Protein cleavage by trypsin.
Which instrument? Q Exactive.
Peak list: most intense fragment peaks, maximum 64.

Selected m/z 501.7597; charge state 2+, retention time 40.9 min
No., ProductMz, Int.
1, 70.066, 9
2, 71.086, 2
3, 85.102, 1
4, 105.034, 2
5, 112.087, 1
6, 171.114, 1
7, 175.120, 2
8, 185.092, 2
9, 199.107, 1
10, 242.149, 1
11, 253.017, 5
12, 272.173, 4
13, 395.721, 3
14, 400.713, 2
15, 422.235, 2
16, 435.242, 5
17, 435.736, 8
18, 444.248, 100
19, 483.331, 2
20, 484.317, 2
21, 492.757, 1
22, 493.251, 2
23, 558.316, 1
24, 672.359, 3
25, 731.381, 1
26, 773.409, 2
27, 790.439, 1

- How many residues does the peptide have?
  Number of residues: 8.

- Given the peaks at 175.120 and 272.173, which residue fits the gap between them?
  The interval measures 97.053 and matches proline (P), residue mass 97.053.

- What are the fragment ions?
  [(175.120, "y1"), (272.173, "y2"), (790.439, "y6"), (395.721, "y6^2+"), (444.248, "y7^2+"), (558.316, "y4-NH3"), (672.359, "y5-NH3"), (773.409, "y6-NH3"), (435.242, "y7-H2O^2+"), (435.736, "y7-NH3^2+"), (185.092, "a2"), (492.757, "precursor-H2O^2+"), (493.251, "precursor-NH3^2+"), (171.114, "internal PT-CO"), (199.107, "internal PT"), (70.066, "immonium P"), (112.087, "immonium R-NH3")]

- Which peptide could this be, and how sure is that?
  DPTNFRPR [0.99]

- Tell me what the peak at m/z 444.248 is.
  m/z 444.248 represents y7^2+, namely the last 7 residues (PTNFRPR), charge 2+.

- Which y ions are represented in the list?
  y1, y2, y6 and y7.

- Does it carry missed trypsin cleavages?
  No.